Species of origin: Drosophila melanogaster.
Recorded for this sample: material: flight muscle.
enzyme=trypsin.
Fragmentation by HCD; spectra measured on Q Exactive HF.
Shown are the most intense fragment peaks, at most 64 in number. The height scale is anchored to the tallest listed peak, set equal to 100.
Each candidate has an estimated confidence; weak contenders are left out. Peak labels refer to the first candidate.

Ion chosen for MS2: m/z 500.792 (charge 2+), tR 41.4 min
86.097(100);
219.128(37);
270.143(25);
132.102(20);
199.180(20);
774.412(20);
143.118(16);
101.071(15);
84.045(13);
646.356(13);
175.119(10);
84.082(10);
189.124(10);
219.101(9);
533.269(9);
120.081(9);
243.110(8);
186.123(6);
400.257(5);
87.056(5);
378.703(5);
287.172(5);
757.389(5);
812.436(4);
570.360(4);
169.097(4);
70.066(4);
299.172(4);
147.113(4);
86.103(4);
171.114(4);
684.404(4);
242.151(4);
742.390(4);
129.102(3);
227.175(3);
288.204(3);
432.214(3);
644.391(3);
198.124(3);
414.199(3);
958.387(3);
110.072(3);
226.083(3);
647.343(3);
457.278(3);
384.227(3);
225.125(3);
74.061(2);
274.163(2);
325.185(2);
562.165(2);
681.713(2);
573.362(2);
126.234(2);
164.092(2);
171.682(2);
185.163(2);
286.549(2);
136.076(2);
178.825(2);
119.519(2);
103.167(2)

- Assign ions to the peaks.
  175.12,y1 +R
432.21,y3 +QE
533.27,y4 +T
646.36,y5 +L
774.41,y6 +Q
227.18,b2 +LL
757.39,y6-NH3
378.70,y6-H2O++
199.18,a2
74.06,immonium T
84.05,immonium E-H2O
86.10,immonium L/I
101.07,immonium Q

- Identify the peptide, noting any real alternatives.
    LLQLTQER	98%

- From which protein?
  Dynamin associated protein 160, isoform D (Dap160, M9ND00), residues 513 to 520 (other genes whose proteins hold it: 1).